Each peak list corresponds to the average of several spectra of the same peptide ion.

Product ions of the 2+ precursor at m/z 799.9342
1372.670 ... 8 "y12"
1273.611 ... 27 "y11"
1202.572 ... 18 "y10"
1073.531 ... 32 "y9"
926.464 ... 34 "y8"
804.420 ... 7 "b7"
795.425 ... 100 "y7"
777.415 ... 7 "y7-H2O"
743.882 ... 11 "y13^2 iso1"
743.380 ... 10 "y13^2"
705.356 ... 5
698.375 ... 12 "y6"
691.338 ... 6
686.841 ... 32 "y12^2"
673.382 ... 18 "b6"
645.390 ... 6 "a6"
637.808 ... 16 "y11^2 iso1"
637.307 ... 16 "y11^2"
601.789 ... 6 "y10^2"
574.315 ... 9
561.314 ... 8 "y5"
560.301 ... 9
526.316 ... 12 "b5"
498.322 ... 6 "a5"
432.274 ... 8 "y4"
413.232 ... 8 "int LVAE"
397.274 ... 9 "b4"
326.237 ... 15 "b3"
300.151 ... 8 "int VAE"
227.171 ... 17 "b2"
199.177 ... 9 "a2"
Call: LLVAEFMPHETLAK [high, 99%]
Modified residues: none

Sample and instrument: The analysed material came from Zea mays. Frag. method: CID.